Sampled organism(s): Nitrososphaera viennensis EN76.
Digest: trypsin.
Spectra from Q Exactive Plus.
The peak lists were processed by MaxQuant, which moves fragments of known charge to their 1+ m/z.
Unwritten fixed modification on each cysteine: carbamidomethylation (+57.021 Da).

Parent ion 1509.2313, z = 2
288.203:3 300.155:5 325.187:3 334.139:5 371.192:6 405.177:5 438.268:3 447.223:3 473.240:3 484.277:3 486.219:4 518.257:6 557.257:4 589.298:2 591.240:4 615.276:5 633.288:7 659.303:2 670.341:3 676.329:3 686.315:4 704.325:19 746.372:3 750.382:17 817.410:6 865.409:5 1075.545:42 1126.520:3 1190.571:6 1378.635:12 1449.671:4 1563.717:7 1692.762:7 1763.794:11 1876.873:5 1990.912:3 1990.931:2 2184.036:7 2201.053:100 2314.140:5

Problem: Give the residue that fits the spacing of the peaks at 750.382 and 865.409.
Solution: The gap equals 115.027 and corresponds to aspartate (D), which has a residue mass of 115.027.

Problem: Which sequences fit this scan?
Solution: FADALDAIPLNLAENAGMDPIDTMTELR
Chance of being right: 99%
Other candidates: none found

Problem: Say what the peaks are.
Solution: 2201.05 -> y20+; 1075.55 -> y9+; 704.33 -> b7+; 750.38 -> y6+; 1378.64 -> y12+; 1763.79 -> y16+; 2184.04 -> y20-NH3+; 1692.76 -> y15+; 633.29 -> b6+; 1563.72 -> y14+; 1190.57 -> y10+; 817.41 -> b8+; 371.19 -> ADAL internal; 518.26 -> b5+; 615.28 -> b6-H2O+; 405.18 -> b4+; 334.14 -> b3+; 300.16 -> DAL internal; 865.41 -> y7+; 2314.14 -> y21+; 1876.87 -> y17+; 1449.67 -> y13+; 686.32 -> b7-H2O+; 1990.91 -> y18+; 288.20 -> y2+; 438.27 -> IPLN internal; 325.19 -> PLN internal; 676.33 -> a7+; 659.30 -> PIDTMT internal